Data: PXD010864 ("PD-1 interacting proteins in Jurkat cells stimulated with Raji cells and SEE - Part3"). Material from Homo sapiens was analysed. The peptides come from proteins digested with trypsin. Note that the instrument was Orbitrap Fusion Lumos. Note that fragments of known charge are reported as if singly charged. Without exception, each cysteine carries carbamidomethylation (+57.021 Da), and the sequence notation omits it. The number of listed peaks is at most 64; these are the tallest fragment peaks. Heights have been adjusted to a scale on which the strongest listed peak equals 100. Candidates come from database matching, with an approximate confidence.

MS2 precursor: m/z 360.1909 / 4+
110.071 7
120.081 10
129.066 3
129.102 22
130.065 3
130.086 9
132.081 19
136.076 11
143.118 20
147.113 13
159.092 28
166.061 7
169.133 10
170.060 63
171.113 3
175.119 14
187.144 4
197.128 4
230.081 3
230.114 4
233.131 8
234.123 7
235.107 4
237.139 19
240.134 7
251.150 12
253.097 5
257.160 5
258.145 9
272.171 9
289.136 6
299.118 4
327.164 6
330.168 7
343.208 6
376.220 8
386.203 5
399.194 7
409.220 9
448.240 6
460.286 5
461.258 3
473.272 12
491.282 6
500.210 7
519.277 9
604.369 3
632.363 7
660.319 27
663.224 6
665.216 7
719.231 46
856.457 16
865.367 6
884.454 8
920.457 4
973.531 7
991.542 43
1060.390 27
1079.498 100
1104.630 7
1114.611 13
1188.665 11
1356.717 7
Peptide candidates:
1. WM[+15.9949]LAGRPHPTQK (90%)
Molecular formula: C64H100N20O16S | Theoretical neutral mass: 1436.7347 Da | Precursor mass error: -0.1 ppm | Explained intensity: 25% | Cleavages seen: 5 of 11 | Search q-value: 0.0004 | Protein match: Acetyl-CoA carboxylase 1 (ACACA, Q13085) | Location: 1936-1947 | Organism: Homo sapiens | Precursor neutral mass: 1436.734 Da
What each peak is: 991.542 [y9]; 159.092 [imm(W)]; 129.102 [y1-H2O]; 237.139 [y4^2]; 147.113 [y1]; 473.272 [y4]; 258.145 [y2-NH3]; 130.086 [y1-NH3]; 376.220 [y3]; 973.531 [y9-H2O]; 110.071 [imm(H)]; 1104.630 [y10]; 327.164 [int(PTQ)]; 448.240 [int(GRPH)]; 257.160 [y2-H2O]